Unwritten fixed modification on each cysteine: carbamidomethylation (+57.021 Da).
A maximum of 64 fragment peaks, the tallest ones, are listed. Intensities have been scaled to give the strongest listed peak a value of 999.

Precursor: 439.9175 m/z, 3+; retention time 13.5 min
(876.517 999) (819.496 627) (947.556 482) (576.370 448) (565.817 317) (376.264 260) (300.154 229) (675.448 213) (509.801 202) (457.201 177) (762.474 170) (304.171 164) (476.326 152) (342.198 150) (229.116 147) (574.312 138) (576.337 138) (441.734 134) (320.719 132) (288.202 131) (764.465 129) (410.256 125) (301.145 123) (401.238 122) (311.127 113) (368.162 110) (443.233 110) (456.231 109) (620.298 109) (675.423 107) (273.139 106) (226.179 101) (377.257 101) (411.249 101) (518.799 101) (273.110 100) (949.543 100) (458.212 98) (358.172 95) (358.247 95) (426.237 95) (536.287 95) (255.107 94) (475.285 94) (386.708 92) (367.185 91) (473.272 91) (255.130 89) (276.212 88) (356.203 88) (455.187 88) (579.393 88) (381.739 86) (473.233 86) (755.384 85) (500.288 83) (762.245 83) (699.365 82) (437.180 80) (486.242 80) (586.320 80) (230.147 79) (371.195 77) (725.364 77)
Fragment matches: b3 300.15; y3-H2O 358.25; b4 371.20; y7^2 381.74; y8-H2O^2 401.24; y8^2 410.26; y11^2 509.80; y12-NH3^2 565.82; y12^2 574.31; y5 576.37; b13^2 586.32; y6 675.45; y7 762.47; y8 819.50; y9 876.52; y10 947.56
ID: AVEAAGGSVTVTKK
Match confidence: 99%
Modified residues: none; Mass error: +0.5 ppm; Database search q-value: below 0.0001; Taxon: Caulobacter vibrioides; Residues whose order the peaks leave open: A1-V2, T10-K13

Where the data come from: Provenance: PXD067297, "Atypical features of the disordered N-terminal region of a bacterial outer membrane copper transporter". The sample under study is from Caulobacter vibrioides NA1000. Conditions of this sample: strain: NA1000; medium: PYE. The proteins had been digested by trypsin. Tandem mass spectra were obtained on timsTOF Pro.